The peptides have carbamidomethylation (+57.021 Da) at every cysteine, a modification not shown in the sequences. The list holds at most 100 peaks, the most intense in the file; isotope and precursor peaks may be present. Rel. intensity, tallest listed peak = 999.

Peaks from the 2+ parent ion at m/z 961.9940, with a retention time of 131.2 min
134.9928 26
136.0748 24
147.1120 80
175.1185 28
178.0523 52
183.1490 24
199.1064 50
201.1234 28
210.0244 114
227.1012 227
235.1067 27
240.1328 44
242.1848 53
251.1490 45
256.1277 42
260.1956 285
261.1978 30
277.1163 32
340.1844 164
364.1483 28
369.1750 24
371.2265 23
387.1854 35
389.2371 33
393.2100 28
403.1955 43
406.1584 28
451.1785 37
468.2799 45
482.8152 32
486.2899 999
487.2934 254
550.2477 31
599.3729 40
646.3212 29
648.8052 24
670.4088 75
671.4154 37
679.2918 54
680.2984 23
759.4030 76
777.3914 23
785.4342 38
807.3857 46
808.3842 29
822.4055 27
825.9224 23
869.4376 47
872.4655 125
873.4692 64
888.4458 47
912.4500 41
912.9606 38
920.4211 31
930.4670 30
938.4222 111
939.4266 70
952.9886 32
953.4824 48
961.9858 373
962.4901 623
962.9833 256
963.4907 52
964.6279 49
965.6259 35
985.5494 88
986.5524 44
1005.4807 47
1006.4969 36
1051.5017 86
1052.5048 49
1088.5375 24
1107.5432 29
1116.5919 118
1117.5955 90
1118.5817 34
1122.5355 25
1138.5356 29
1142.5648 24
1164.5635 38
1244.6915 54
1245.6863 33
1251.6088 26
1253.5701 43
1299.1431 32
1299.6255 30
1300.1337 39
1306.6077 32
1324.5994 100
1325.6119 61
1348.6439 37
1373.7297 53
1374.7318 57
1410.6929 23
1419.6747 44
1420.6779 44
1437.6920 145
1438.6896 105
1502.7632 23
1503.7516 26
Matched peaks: y1 (147.1120), internal PE-CO (199.1064), internal IS (201.1234), internal PE (227.1012), internal SF (235.1067), y2-H2O (242.1848), b3-H2O (256.1277), y2 (260.1956), y2 isotope (261.1978), internal FE (277.1163), internal IPE (340.1844), internal SFE (364.1483), internal EEK-H2O (369.1750), y3-H2O (371.2265), internal EEK (387.1854), y3 (389.2371), b4-H2O (403.1955), internal FEE (406.1584), internal SSFE (451.1785), y4-H2O (468.2799), y4 (486.2899), y4 isotope (487.2934), b5 (550.2477), y5 (599.3729), y6 (670.4088), y6 isotope (671.4154), b6 (679.2918), b6 isotope (680.2984), y7 (785.4342), b7 (807.3857), b7 isotope (808.3842), y8 (872.4655), y8 isotope (873.4692), y16++ (912.4500), b8-H2O (920.4211), b8 (938.4222), b8 isotope (939.4266), precursor-H2O++ (952.9886), precursor-NH3++ (953.4824), precursor++ (961.9858), precursor++ isotope (962.4901), precursor++ 2nd isotope (962.9833), precursor++ 3rd isotope (963.4907), y9 (985.5494), y9 isotope (986.5524), b9 (1051.5017), b9 isotope (1052.5048), y10 (1116.5919), y10 isotope (1117.5955), b10 (1138.5356), y11 (1244.6915), y11 isotope (1245.6863), b11 (1253.5701), b12-H2O (1306.6077), b12 (1324.5994), b12 isotope (1325.6119), y12 (1373.7297), y12 isotope (1374.7318), b13-H2O (1419.6747), b13-NH3 (1420.6779), b13 (1437.6920), b13 isotope (1438.6896), y13 (1502.7632)
Peptide call: VSSFEEKMISDAIPELK (99%)
PTMs: none
Formula: C85H139N19O29S
Mass error: +1.4 ppm
Intensity explained: 82%

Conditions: Species listed for the study: Homo sapiens and Mus musculus. Enzyme: trypsin. The measurements were made on Q Exactive.